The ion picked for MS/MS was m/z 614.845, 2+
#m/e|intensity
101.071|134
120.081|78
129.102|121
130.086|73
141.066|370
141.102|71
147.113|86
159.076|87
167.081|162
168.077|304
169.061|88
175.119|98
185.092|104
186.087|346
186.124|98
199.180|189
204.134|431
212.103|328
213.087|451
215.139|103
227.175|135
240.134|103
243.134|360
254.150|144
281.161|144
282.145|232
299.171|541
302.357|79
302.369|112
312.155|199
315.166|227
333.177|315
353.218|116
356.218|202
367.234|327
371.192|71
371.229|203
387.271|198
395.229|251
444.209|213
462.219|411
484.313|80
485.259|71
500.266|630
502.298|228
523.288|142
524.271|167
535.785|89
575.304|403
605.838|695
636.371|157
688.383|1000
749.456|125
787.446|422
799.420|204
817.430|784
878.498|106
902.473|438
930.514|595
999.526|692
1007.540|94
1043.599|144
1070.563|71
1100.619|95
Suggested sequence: QGIIELIEEGK
Probability correct: 99%
Molecular formula: C54H93N13O19; Monoisotopic mass: 1227.6711 Da; Explained intensity: 62%; Backbone bonds with an ion: 10 of 10; Neutral mass: 1227.675 Da; Termini: one end was not made by the enzyme
Interpreted peaks:
147.113	y1
204.134	y2
333.177	y3
462.219	y4
575.304	y5
688.383	y6
817.430	y7
930.514	y8
1043.599	y9
1100.619	y10
186.087	b2
299.171	b3
129.102	y1-H2O
130.086	y1-NH3
186.124	y2-H2O
315.166	y3-H2O
444.209	y4-H2O
799.420	y7-H2O
168.077	b2-H2O
169.061	b2-NH3
281.161	b3-H2O
282.145	b3-NH3
395.229	b4-NH3
523.288	b5-H2O
524.271	b5-NH3
636.371	b6-H2O
749.456	b7-H2O
878.498	b8-H2O
1007.540	b9-H2O
101.071	a1
605.838	parent-H2O²⁺
199.180	int II-CO
215.139	int IE-CO
227.175	int II
243.134	int IE
356.218	int IIE
485.259	int ELIE

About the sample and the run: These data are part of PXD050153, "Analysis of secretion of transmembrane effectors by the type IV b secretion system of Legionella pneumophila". The material is from Legionella pneumophila. Enzymatic digestion was performed using trypsin. Run on Q Exactive, fragmented with HCD.